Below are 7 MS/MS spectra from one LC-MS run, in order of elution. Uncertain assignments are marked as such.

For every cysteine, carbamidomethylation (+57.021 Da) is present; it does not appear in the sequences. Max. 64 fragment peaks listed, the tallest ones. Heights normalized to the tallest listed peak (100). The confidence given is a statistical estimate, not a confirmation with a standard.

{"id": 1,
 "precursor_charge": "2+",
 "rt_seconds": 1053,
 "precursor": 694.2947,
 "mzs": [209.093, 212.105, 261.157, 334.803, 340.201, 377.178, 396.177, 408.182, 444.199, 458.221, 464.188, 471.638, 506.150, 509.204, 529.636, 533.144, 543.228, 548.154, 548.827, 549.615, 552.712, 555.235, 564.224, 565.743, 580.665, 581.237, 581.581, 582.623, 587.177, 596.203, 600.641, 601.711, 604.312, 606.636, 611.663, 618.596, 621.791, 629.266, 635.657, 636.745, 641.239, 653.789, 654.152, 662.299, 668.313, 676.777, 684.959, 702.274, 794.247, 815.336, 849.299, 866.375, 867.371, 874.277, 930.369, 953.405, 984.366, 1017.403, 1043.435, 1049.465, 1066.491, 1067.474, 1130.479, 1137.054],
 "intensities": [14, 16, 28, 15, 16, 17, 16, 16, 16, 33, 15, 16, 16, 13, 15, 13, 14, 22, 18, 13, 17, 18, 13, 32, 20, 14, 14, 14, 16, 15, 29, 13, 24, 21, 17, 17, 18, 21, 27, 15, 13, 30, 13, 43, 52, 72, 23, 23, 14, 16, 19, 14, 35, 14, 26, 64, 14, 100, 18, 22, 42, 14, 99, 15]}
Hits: none found

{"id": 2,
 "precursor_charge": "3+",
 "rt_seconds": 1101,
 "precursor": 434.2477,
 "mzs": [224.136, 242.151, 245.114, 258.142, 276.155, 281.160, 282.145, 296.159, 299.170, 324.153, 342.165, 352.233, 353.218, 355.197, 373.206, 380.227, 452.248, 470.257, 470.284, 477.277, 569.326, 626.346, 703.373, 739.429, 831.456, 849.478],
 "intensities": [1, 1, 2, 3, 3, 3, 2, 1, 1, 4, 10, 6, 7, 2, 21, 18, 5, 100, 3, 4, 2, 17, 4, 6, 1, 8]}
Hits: none found
Some peaks fit a peptide that may have been co-isolated: QLGVPPEK, charge 2, m/z 434.25; its peaks: 242.151 [b2]; 276.155 [y2]; 299.170 [b3]; 373.206 [y3]; 470.257 [y4]; 569.326 [y5]; 626.346 [y6]

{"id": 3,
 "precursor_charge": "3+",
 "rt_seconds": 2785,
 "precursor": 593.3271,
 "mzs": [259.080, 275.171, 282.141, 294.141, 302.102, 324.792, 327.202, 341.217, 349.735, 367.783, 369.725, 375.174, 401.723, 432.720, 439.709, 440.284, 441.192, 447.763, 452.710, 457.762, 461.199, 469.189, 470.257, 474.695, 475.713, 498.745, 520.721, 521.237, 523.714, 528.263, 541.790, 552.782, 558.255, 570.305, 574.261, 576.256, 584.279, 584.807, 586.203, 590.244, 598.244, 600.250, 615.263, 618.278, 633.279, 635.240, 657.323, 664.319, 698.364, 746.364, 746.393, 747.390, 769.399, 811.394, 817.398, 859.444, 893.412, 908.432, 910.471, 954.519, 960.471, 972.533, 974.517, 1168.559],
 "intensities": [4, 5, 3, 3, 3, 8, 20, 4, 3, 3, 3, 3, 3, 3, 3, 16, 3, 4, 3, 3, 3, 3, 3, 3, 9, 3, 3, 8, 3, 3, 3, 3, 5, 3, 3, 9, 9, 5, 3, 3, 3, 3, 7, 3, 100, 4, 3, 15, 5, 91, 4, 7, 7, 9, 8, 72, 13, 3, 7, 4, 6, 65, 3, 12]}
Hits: no confident match

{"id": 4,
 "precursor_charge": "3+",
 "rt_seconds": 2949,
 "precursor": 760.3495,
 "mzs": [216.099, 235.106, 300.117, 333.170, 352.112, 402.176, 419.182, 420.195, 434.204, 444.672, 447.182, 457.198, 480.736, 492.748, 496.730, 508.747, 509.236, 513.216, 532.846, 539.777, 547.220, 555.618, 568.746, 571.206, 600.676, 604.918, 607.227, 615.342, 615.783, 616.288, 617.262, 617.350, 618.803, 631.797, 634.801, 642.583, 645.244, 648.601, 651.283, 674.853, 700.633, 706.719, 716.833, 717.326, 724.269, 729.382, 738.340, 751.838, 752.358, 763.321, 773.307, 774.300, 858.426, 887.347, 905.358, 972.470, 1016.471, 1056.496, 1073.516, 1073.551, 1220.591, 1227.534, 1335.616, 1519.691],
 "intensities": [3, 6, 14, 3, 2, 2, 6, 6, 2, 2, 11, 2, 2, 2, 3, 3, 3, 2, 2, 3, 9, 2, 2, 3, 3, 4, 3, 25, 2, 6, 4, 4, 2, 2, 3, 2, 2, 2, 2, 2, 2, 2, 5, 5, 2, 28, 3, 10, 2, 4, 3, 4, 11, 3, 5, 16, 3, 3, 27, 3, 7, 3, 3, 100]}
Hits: none found

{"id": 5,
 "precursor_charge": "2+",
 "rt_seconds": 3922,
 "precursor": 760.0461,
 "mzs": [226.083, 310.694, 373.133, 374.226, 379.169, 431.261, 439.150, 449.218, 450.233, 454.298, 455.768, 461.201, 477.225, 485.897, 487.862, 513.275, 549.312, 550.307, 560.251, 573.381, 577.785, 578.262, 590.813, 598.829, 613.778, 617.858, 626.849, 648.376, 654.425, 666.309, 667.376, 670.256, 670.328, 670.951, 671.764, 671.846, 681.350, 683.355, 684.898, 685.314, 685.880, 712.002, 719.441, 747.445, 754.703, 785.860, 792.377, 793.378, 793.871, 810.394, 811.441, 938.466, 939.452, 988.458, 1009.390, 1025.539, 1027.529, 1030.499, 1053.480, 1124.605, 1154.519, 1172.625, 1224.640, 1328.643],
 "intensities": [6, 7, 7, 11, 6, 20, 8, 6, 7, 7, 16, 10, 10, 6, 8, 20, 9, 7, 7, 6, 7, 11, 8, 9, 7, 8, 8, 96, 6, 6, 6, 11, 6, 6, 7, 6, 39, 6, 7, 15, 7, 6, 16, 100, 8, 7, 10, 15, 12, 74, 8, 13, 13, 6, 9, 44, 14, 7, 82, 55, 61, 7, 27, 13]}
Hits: no reliable match

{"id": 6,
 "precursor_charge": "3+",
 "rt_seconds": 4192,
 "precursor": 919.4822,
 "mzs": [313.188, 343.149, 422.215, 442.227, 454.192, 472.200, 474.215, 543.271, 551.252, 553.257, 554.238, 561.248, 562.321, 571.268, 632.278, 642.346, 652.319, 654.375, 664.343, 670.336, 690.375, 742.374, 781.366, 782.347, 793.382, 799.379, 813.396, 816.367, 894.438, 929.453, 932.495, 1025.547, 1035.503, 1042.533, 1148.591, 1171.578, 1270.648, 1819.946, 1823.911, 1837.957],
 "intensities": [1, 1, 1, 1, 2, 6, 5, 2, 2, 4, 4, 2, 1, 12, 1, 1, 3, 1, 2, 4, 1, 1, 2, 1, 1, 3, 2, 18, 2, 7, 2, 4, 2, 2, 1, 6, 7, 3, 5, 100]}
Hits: none found

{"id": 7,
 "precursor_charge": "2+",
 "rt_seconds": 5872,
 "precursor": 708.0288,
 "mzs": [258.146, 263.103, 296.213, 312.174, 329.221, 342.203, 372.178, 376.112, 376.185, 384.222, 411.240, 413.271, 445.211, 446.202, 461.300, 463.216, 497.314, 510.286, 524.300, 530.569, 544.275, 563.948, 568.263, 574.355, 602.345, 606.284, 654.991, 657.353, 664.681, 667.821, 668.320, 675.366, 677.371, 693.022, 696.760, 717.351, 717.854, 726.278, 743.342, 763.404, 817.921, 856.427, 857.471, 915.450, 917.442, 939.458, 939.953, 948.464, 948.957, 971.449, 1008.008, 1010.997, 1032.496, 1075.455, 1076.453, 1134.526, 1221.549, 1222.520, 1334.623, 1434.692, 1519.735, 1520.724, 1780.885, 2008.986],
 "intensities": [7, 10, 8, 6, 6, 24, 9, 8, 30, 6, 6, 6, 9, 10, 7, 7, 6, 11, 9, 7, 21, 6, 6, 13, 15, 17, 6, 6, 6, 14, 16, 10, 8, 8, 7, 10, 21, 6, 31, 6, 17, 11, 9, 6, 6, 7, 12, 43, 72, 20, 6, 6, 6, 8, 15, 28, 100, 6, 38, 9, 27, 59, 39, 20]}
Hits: none found
Some peaks fit a peptide that may have been co-isolated: LLDFISVLSYDLHGSWEK, charge 3, m/z 708.03; its peaks: 342.203 [b3]; 606.284 [y5]; 743.342 [y6]; 856.427 [y7]; 1134.526 [y9]; 1221.549 [y10]; 1780.885 [y15]

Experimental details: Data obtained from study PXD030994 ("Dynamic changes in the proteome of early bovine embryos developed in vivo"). The sample originates from Bos taurus. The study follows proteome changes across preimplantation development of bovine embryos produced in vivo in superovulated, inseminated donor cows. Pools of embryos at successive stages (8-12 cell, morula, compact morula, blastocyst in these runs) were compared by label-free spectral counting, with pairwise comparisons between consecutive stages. Conditions of this sample: strain: Holstein (donor dams); material: pooled embryos; setting: developed in vivo; time: 8-12 cell stage. Digestion protease: trypsin. The mass spectrometer used for acquisition was timsTOF Pro.